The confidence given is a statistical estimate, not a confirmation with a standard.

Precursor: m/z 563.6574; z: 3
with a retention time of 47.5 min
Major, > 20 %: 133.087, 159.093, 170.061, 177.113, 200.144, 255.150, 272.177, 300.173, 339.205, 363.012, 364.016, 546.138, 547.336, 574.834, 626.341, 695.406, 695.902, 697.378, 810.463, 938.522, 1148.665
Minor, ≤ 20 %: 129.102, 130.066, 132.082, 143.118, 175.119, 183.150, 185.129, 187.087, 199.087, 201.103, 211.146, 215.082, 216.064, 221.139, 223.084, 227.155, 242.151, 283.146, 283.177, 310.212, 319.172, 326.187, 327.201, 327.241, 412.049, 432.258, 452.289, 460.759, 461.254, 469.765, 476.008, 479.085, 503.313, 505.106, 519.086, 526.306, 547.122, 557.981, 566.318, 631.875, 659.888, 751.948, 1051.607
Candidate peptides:
1) WLAGLPLQLAH[+57.0215]LGSR: 90%
Mods: carbamidomethylation on H11
Chemical formula: C78H125N23O19
Monoisotopic mass: 1687.9522 Da
Error: -1.1 ppm
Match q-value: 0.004
From protein: Testis-expressed protein 10 (TEX10, Q9NXF1)
Taxon: Homo sapiens
Peak identities: 574.83: y10^2 | 272.18: a2 | 159.09: immonium W | 1148.67: y10 | 697.38: y6 | 810.46: y7 | 938.52: y8 | 339.21: int. PLQ | 626.34: y5 | 695.90: y13^2 13C | 695.41: y13^2 | 300.17: b2 | 183.15: int. LP-CO | 319.17: y3 | 242.15: int. LQ | 432.26: y4 | 211.15: int. LP | 461.25: y8-NH3^2 | 526.31: y9^2 | 469.77: y8^2 | 175.12: y1 | 1051.61: y9 | 452.29: int. LPLQ | 659.89: y12^2 | 557.98: precursor-NH3^3 | 566.32: y10-NH3^2 | 460.76: y8-H2O^2 | 185.13: int. LA | 751.95: y14^2

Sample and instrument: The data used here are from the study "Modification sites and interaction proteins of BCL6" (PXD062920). The biological source of the sample is Homo sapiens. Conditions of this sample: material: BCL6 immunocomplex gel band; extract: BCL6 immunoprecipitation, in-gel trypsin digest; treatment: bait: BCL6. Proteins were cut into peptides with trypsin. Instrument: Orbitrap Fusion Lumos; fragmentation: HCD.